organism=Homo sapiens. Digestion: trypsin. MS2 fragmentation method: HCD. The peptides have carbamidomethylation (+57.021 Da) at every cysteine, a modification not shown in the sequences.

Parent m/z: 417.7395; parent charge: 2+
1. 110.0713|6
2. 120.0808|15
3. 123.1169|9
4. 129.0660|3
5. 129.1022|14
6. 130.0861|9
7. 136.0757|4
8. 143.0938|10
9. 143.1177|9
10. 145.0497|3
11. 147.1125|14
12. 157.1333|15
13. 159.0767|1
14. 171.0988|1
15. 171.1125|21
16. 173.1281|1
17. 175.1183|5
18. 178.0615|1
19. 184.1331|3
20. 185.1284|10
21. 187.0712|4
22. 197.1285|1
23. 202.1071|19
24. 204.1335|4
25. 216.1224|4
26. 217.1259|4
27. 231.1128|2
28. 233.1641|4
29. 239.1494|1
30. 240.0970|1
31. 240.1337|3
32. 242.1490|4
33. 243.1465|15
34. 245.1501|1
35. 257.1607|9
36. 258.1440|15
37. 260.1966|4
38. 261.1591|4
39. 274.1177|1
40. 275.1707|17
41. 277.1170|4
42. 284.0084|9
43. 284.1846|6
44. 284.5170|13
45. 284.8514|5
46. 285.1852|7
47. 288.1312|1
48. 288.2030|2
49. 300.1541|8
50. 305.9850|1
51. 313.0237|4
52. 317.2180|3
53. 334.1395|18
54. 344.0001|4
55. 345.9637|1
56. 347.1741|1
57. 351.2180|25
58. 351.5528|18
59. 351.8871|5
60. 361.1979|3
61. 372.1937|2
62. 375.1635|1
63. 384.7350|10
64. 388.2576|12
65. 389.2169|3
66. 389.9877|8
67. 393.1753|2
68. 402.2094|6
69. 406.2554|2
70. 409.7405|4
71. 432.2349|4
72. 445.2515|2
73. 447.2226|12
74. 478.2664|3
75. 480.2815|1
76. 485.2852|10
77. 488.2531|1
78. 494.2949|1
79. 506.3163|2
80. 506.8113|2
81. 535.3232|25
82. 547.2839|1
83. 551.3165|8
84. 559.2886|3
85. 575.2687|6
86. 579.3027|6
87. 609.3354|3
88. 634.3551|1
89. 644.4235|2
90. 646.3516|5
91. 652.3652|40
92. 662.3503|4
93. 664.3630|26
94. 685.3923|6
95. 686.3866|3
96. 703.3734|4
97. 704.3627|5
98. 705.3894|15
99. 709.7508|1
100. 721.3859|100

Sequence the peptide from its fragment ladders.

Precursor m/z 417.7395, charge 2+, neutral mass 833.464 Da.

y series, C-terminal end first, starting from the mass of water plus a proton (19.018):
y1 147.1125: +128.0947 = K
y2 275.1707: +128.0582 = Q
y3 388.2576: +113.0869 = L/I
y4 535.3232: +147.0656 = F
y5 664.3630: +129.0398 = E
y6 721.3859: +57.0229 = G
Subtracting the last y ion from MH+: 113.09 = L/I

The b ions, taken from the N-terminus, build up from a proton (1.007):
b2 171.1125: +170.1052 = a mass that would fit A + V, or G + L/I
b3 300.1541: +129.0416 = E
b4 447.2226: +147.0685 = F
Subtracting water and the last b ion from MH+: 369.24 = an open gap

Spectrum assigned to LGEFLQK (calc. 833.465 Da). These steps cannot tell L from I.

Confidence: firm
Peak assignments:
y6	721.3859
y5	664.3630
y4	535.3232
b2	171.1125
int. GEF	334.1395
y2	275.1707
imm F	120.0808
y2-NH3	258.1440
y1-H2O	129.1022
y1	147.1125
b4	447.2226
y3	388.2576
y2-H2O	257.1607
y1-NH3	130.0861
a2	143.1177
b3	300.1541
y6-NH3	704.3627
y5-H2O	646.3516
y6-H2O	703.3734
int. FLQ	389.2169
y6++	361.1979